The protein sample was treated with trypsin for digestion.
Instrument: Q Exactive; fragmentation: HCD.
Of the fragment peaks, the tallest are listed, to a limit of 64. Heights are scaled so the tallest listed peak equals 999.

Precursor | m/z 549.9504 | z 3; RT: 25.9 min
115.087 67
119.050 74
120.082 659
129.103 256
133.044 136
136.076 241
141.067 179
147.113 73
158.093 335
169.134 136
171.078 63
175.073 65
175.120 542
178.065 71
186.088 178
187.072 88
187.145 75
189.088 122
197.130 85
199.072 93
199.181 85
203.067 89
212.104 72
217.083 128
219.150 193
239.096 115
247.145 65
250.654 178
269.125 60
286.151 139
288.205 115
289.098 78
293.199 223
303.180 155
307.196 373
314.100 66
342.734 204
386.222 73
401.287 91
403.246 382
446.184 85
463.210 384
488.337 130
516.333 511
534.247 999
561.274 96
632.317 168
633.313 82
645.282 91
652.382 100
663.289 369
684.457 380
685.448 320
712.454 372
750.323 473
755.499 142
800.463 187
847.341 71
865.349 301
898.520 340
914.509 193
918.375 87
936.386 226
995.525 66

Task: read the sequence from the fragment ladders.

Neutral precursor mass: 1646.829 Da, from m/z 549.9504 at charge 3+.

y ions, from the C-terminus, starting at water plus a proton (19.018):
y1 175.120: +156.102 = R
y2 303.180: +128.060 = Q
y3 463.210: +160.030 = C(+57.02)
y4 534.247: +71.037 = A
y5 663.289: +129.042 = E
y6 750.323: +87.034 = S
y7 865.349: +115.026 = D
y8 936.386: +71.037 = A
Going from the last y ion to the whole peptide (MH+): 711.45 = a gap, not read here

Series: b; read from: N-terminus; start: a proton (1.007):
b2 247.145: +246.138 = a gap that may be F + V (this step gives no order)
b3 403.246: +156.101 = R
b4 516.333: +113.087 = L/I
b6 712.454: +196.121 = a gap that may be P + V (this step gives no order)
b 898.520: +186.066 = a gap that may be W, or A + D, or E + G (this step gives no order)

Sequence with mass gaps: (246.138 Da)RL(196.121 Da)ADSEAC[+57.0215]QR. I and L are not distinguished.

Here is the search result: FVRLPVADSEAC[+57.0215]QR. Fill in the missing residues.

246.138: FV, 246.137 by calculation
196.121: PV, 196.121 by calculation
The whole peptide comes to 1646.820 Da, against 1646.829 measured.

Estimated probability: 99%
Peak annotations: {"120.082": "imm F", "133.044": "imm C(cam)", "158.093": "y1-17", "169.134": "int PV-28", "175.073": "int DS-28", "175.120": "y1", "187.072": "int AD", "189.088": "int SE-28", "197.130": "int PV", "199.072": "int SE-18", "203.067": "int DS", "217.083": "int SE", "219.150": "a2", "247.145": "b2", "286.151": "y2-17", "289.098": "int C[+57.0215]Q", "303.180": "y2", "307.196": "b5^2", "386.222": "b3-17", "403.246": "b3", "446.184": "y3-17", "463.210": "y3", "488.337": "a4", "516.333": "b4", "534.247": "y4", "645.282": "y5-18", "663.289": "y5", "684.457": "a6", "712.454": "b6", "750.323": "y6", "847.341": "y7-18", "865.349": "y7", "898.520": "b8", "918.375": "y8-18", "936.386": "y8"}